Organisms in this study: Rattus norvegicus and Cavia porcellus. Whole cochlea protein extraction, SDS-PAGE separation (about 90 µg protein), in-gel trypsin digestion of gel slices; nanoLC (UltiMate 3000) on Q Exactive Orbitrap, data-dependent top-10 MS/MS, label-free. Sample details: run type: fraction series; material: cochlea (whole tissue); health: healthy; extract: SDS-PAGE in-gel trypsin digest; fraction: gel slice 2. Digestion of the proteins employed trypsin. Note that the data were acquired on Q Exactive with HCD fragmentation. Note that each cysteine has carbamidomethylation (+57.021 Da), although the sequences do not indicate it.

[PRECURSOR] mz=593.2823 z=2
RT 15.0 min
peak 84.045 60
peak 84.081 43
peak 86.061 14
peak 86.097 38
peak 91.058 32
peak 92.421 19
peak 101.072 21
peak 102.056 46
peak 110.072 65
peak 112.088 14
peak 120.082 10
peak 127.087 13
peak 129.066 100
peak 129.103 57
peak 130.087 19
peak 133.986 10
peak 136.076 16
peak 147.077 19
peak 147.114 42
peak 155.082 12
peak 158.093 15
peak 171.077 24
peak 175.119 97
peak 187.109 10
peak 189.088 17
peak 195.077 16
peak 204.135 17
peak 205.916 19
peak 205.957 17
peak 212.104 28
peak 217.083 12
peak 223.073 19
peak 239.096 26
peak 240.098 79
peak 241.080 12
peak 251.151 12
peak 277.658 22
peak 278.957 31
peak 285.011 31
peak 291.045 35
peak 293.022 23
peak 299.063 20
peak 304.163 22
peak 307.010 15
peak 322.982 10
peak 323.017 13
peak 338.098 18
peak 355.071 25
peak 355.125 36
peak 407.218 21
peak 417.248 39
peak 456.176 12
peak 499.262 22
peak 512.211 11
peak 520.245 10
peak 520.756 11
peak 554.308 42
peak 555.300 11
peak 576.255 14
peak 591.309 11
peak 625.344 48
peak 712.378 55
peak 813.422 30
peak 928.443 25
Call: EQDTSAHLER
Match probability: 0.99
Modifications: none
Formula: C47H76N16O20
Calculated mass: 1184.5422 Da
Cleavages seen: 8 of 9
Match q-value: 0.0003
Observed mass: 1184.550 Da
Assigned peaks:
peak 84.045 60 immonium E-H2O
peak 84.081 43 ?
peak 86.061 14 ?
peak 86.097 38 immonium L/I
peak 91.058 32 ?
peak 92.421 19 ?
peak 101.072 21 immonium Q
peak 102.056 46 a1
peak 110.072 65 immonium H
peak 112.088 14 immonium R-NH3
peak 120.082 10 ?
peak 127.087 13 ?
peak 129.066 100 ?
peak 129.103 57 ?
peak 130.087 19 ?
peak 133.986 10 ?
peak 136.076 16 ?
peak 147.077 19 ?
peak 147.114 42 ?
peak 155.082 12 ?
peak 158.093 15 y1-NH3
peak 171.077 24 ?
peak 175.119 97 y1
peak 187.109 10 ?
peak 189.088 17 ?
peak 195.077 16 ?
peak 204.135 17 ?
peak 205.916 19 ?
peak 205.957 17 ?
peak 212.104 28 ?
peak 217.083 12 ?
peak 223.073 19 ?
peak 239.096 26 ?
peak 240.098 79 b2-H2O
peak 241.080 12 b2-NH3
peak 251.151 12 ?
peak 277.658 22 ?
peak 278.957 31 ?
peak 285.011 31 ?
peak 291.045 35 ?
peak 293.022 23 ?
peak 299.063 20 ?
peak 304.163 22 y2
peak 307.010 15 ?
peak 322.982 10 ?
peak 323.017 13 ?
peak 338.098 18 ?
peak 355.071 25 ?
peak 355.125 36 b3-H2O
peak 407.218 21 y7²⁺
peak 417.248 39 y3
peak 456.176 12 b4-H2O
peak 499.262 22 ?
peak 512.211 11 ?
peak 520.245 10 y9-NH3²⁺
peak 520.756 11 ?
peak 554.308 42 y4
peak 555.300 11 ?
peak 576.255 14 ?
peak 591.309 11 ?
peak 625.344 48 y5
peak 712.378 55 y6
peak 813.422 30 y7
peak 928.443 25 y8